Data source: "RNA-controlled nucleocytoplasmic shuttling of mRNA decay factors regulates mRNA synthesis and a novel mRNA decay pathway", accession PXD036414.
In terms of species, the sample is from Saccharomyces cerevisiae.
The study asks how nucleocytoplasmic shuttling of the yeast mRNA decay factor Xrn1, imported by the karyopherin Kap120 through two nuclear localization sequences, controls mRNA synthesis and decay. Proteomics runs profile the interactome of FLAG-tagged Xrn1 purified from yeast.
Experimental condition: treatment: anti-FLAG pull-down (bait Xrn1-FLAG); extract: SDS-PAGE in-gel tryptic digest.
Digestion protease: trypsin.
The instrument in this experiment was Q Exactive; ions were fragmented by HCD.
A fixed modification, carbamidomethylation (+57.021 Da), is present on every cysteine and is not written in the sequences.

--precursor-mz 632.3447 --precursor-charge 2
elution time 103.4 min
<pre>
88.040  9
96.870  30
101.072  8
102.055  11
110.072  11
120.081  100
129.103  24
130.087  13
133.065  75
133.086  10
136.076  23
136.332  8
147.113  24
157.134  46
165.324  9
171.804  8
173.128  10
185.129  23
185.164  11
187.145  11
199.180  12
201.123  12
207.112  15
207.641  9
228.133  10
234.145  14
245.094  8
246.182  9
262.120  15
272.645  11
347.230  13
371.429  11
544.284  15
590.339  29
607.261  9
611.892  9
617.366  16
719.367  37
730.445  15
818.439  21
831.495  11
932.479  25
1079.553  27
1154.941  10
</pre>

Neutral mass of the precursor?
Subtract 1.00728 from the m/z and multiply the result by 2: 1262.675 Da.

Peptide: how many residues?
11 residues in total.

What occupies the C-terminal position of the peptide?
Lysine [K].

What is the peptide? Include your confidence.
ALFNVEGWSIK
Est. probability: 0.90

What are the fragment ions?
102.055,Imm-E
120.081,Imm-F
129.103,y1-H2O
130.087,y1-NH3
147.113,y1
157.134,a2
173.128,SI-CO internal
185.129,b2
201.123,SI internal
262.120,FN internal
347.230,y3
590.339,y5
719.367,y6
818.439,y7
932.479,y8
1079.553,y9

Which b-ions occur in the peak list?
b2.

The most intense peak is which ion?
The identity of the m/z 120.081 peak is Imm-F: the immonium ion of phenylalanine.

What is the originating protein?
25S rRNA (adenine(645)-N(1))-methyltransferase (RRP8, P38961), residues 2 to 12.

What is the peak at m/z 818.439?
That peak, m/z 818.439, is y7: the last 7 residues (VEGWSIK), charge 1+.